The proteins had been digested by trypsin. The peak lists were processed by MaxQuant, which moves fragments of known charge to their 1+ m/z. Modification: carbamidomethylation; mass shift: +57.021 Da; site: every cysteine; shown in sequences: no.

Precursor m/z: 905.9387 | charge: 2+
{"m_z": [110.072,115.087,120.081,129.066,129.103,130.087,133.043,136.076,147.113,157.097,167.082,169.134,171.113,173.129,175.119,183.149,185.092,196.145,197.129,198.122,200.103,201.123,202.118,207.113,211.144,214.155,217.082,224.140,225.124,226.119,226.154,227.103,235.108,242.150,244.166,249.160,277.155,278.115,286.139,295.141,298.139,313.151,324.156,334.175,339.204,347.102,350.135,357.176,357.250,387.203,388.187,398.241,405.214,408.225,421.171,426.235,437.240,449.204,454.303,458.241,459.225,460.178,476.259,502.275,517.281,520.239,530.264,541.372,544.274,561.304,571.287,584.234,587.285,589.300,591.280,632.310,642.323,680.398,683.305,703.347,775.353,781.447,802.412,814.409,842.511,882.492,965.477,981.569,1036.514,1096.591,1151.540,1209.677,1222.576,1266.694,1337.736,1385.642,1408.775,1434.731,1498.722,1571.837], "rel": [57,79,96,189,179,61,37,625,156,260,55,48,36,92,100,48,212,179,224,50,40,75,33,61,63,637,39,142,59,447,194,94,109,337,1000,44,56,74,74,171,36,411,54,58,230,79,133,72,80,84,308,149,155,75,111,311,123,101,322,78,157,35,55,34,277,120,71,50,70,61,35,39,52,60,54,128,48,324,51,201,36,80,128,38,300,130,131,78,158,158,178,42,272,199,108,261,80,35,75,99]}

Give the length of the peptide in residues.
16 residues long.

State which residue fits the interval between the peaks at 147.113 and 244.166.
Gap 97.053: proline (P), residue mass 97.053.

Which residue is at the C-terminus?
Lysine (K).

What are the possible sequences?
SPQLYADAYVADCLPK
Confidence in the match: 99%

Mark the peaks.
y1-H2O at 129.103 | y1-NH3 at 130.087 | immonium C(cam) at 133.043 | immonium Y at 136.076 | y1 at 147.113 | a2 at 157.097 | b2-H2O at 167.082 | b2 at 185.092 | y2-H2O at 226.154 | y2 at 244.166 | int(VAD) at 286.139 | b3-H2O at 295.141 | b3 at 313.151 | int(AYV) at 334.175 | int(PQL) at 339.204 | int(ADC) at 347.102 | int(YAD) at 350.135 | y3 at 357.250 | a4 at 398.241 | int(QLY) at 405.214 | b4-H2O at 408.225 | int(YADA) at 421.171 | b4 at 426.235 | int(DAYV) at 449.204 | y4 at 517.281 | a5 at 561.304 | b5-H2O at 571.287 | b5 at 589.300 | y5 at 632.310 | b6-H2O at 642.323 | y6 at 703.347 | y7 at 802.412 | y8 at 965.477 | y9 at 1036.514 | y10 at 1151.540 | y11 at 1222.576 | y12 at 1385.642 | y13 at 1498.722

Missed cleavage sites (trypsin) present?
There are none.